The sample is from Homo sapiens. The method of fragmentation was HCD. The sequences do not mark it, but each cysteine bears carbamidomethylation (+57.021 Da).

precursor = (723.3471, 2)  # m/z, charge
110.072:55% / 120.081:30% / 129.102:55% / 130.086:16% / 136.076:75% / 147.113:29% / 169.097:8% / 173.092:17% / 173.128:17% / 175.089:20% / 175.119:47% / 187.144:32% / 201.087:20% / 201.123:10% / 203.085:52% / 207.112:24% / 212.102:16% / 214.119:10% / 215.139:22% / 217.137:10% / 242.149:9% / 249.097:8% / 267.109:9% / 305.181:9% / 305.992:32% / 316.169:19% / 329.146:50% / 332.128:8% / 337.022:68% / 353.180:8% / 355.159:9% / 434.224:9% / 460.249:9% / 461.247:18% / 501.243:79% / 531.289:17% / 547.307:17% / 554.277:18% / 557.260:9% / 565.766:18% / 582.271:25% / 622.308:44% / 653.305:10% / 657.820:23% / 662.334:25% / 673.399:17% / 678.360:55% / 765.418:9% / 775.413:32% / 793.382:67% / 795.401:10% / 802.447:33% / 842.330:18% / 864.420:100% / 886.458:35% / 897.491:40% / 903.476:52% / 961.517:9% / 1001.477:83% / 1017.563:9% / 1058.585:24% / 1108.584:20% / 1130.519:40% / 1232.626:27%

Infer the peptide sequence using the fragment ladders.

The precursor ion at m/z 723.3471 carries charge 2+, so its neutral mass is 1444.680 Da.

Reading from the C-terminal end, the y series starts at water plus a proton (19.018):
y1 175.119: +156.101 = R
y ion 460.249: +285.130 = a gap that fits E + R, or V + W (order open)
y ion 531.289: +71.040 = A
y ion 678.360: +147.071 = F
y ion 793.382: +115.022 = D
y ion 864.420: +71.038 = A
y ion 1001.477: +137.057 = H
y ion 1130.519: +129.042 = E
From: last y ion; to: whole peptide (MH+); difference: 315.17 = unidentified residues

b series, read from the N-terminus, beginning at a proton (1.007):
b2 203.085: +202.078 = a gap that fits A + M, or D + S, or T + T (order open)
b3 316.169: +113.084 = L/I
b5 582.271: +266.102 = a gap that fits E + H (order open)
b6 653.305: +71.034 = A

Putting the steps together: [202.078 Da]LEHADFA[285.130 Da]R. This is not a full sequence. L is written for L/I.

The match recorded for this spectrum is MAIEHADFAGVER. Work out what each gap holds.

MA weighs 202.078, for the gap of 202.078.
GVE weighs 285.132, for the gap of 285.130.
Whole peptide: calculated 1444.677 Da, measured 1444.680.

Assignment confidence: 99%
Assignments: 110.072 (immonium H); 120.081 (immonium F); 175.089 (a2); 175.119 (y1); 203.085 (b2); 249.097 (int. EH-H2O); 267.109 (int. EH); 316.169 (b3); 460.249 (y4); 501.243 (y9²⁺); 531.289 (y5); 554.277 (a5); 565.766 (y10²⁺); 582.271 (b5); 622.308 (y11²⁺); 653.305 (b6); 657.820 (y12²⁺); 678.360 (y6); 793.382 (y7); 864.420 (y8); 1001.477 (y9); 1130.519 (y10)